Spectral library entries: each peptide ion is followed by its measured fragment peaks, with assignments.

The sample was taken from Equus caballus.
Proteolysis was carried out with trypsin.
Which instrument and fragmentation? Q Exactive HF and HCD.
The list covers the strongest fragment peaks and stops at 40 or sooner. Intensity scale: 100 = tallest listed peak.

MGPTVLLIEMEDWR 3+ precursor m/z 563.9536
120.081 20
136.076 5
159.092 8 W immonium
167.082 8
175.120 23 y1
181.098 6
199.181 9 int. LL-CO
201.124 5 int. TV
215.140 7 int. IE-CO
227.176 8 int. LL
238.120 10 int. GPT-H2O
243.135 9 int. IE
256.130 5 int. GPT
298.178 5 int. PTV
338.184 6
344.171 6 y2-NH3
361.200 100 y2
369.161 9 b4-H2O
411.263 5 int. PTVL
419.242 6
450.274 5
458.244 5 a5
468.224 12 b5-H2O
476.227 16 y3
482.246 5
486.241 11 b5
571.331 6 a6
581.302 14
599.326 25 b6
605.271 26 y4
646.417 6
694.396 15 b7-H2O
712.409 15 b7
728.376 5
736.311 47 y5
847.342 14 y6-H2O
857.433 6
865.354 65 y6
978.438 23 y7
1091.518 7 y8
Match confidence: 99%

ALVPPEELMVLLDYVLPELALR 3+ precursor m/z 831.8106
175.120 9 y1
185.129 33 b2
227.104 5 int. PE
229.119 4 int. LD
239.177 4
284.199 10 b3
342.204 8 int. LLD
349.715 14 y6++
398.231 5
450.237 5
453.200 8 int. PPEE
472.327 10 y4
566.286 8 int. PPEEL
601.372 5 y5
697.324 12 int. PPEELM
698.424 100 y6
796.394 29
811.508 51 y7
825.528 5
849.479 4 b8
872.449 9
895.463 4
909.480 24
910.596 25
911.588 11
980.515 10 b9
1022.565 9
1073.642 17 y9
1079.587 13 b10
1105.619 11 y19++
1137.592 38
1188.668 25 y10
1192.673 7 b11
1300.656 8
1301.732 12
1321.724 4
1399.723 4
1400.703 5
1414.839 8 y12
1420.777 5 b13
Match confidence: 99%

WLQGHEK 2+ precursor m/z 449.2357
70.066 37
73.048 16
84.082 17 K-NH3 immonium
86.097 17 L/I immonium
91.058 25
93.055 9
101.072 16 Q immonium
110.072 27 H immonium
129.103 13 y1-H2O
130.066 19
130.087 10 y1-NH3
132.081 22
136.076 12
147.114 11 y1
158.061 14
159.092 100 W immonium
167.056 14
169.053 10
170.061 36
187.088 10
200.144 18
243.151 10
255.152 34
258.147 10 y2-H2O
272.177 77 a2
273.176 9
276.158 9 y2
283.147 12
300.171 12 b2
302.249 14
355.125 12
360.028 10
361.028 50
363.026 70
440.722 46 precursor-NH3++
470.239 27 y4
580.281 20 y5-H2O
581.273 36 y5-NH3
598.299 34 y5
711.376 45 y6
Match confidence: 99%

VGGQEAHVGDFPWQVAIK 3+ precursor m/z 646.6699
136.077 36
143.119 39 int. VA-CO
147.114 54 y1
157.098 47 b2
171.114 36 int. VA
173.129 23
175.120 25
197.130 30
199.181 24
201.125 54
227.177 41
260.198 26 y2
300.157 33
331.236 38 y3
412.200 35 int. PWQ
421.252 37 y7++
430.306 27 y4
531.827 27
532.329 95
558.364 25 y5
580.250 40
679.318 55 b7
698.876 27 y12++
703.354 26
704.359 30
744.446 33 y6
747.358 87
748.380 25
768.462 23
841.500 62 y7
846.424 45
851.364 30
891.456 33 y16++
919.967 100 y17++
950.436 30 b10
988.564 31 y8
998.431 40
1063.654 29
1160.617 77 y10
1259.687 40 y11
Match confidence: 99%